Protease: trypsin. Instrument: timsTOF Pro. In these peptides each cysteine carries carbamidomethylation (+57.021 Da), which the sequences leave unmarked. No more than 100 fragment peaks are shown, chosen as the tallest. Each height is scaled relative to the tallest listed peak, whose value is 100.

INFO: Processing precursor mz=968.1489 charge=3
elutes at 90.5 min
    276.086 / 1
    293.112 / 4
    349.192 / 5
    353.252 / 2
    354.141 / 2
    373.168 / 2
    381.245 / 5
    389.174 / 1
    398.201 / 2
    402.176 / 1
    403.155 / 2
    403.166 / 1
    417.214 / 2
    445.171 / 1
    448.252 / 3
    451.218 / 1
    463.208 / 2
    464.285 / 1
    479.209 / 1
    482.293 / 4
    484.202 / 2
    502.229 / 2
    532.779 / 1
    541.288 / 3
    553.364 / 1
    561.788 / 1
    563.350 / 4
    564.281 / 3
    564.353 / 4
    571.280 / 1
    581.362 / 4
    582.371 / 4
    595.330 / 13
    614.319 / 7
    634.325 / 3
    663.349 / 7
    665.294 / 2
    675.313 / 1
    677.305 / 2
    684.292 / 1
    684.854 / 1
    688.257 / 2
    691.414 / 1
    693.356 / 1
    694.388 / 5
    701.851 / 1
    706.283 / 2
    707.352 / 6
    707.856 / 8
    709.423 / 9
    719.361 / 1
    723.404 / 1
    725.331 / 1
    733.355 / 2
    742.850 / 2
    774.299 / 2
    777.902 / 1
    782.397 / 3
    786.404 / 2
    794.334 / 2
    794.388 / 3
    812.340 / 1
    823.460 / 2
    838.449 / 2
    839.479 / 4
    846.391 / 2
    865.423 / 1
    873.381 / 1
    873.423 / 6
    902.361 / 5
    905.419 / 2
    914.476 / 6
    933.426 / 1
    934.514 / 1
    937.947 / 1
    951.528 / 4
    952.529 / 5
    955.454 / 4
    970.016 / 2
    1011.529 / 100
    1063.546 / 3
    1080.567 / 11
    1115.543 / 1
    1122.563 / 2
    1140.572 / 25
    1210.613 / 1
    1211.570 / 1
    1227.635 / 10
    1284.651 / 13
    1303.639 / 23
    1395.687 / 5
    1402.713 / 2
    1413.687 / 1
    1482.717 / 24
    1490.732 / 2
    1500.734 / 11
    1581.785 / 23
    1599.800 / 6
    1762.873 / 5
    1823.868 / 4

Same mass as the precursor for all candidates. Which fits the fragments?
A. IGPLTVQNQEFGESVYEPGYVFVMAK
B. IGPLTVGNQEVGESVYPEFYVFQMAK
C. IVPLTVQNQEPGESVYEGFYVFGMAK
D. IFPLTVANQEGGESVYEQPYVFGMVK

A, which is IGPLTVQNQEFGESVYEPGYVFVMAK. The b and y ions that match come to 23 for A, 4 for B, 2 for C and 1 for D.

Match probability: 99%
What each peak is: 349.192 = y3, 448.252 = y4, 595.330 = y5, 694.388 = y6, 914.476 = y8, 1011.529 = y9, 1140.572 = y10, 1303.639 = y11, 1402.713 = y12, 701.851 = y12++, 381.245 = b4, 482.293 = b5, 581.362 = b6, 709.423 = b7, 823.460 = b8, 951.528 = b9, 1080.567 = b10, 1227.635 = b11, 1284.651 = b12, 1413.687 = b13, 1500.734 = b14, 1599.800 = b15, 1762.873 = b16, 1122.563 = y10-H2O, 561.788 = y10-H2O++, 693.356 = y12-NH3++, 464.285 = b5-H2O, 563.350 = b6-H2O, 691.414 = b7-H2O, 934.514 = b9-NH3, 1063.546 = b10-NH3, 1210.613 = b11-NH3, 1395.687 = b13-H2O, 1482.717 = b14-H2O, 1581.785 = b15-H2O, 353.252 = a4, 293.112 = int. YE, 373.168 = int. GESV, 417.214 = int. PGYV, 479.209 = int. ESVY, 564.281 = int. PGYVF, 663.349 = int. PGYVFV